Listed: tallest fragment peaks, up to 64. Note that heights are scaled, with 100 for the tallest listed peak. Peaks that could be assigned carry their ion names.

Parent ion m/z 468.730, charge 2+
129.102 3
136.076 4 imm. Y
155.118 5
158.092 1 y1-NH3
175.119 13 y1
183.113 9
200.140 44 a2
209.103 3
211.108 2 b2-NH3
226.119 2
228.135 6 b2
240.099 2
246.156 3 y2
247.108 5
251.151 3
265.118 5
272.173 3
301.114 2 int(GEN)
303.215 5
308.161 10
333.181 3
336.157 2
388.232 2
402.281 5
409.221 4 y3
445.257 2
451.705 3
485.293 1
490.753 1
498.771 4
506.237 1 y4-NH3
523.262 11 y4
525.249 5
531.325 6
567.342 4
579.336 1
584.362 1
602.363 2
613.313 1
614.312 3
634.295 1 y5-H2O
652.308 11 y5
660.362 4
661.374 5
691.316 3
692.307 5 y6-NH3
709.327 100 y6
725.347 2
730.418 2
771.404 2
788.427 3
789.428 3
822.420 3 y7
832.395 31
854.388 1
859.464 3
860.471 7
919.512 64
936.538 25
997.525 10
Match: NLGENYAR
Assignment confidence: almost certain
Modifications: none
Formula: C39H61N13O14
Calculated monoisotopic mass: 935.4461 Da
Matched intensity: 44%
Source protein: Kynurenine--oxoglutarate transaminase 3 isoform X1 (LOC113494548, A0A7E5VKD2)
Residues: 432-439
Protein's organism: Trichoplusia ni
Measured neutral mass: 935.445 Da

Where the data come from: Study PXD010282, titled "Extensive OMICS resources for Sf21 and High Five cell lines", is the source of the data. Species listed for the study: Spodoptera frugiperda and Trichoplusia ni. Protease used: trypsin. Fragment peaks have been charge-reduced to 1+ wherever their charge could be determined.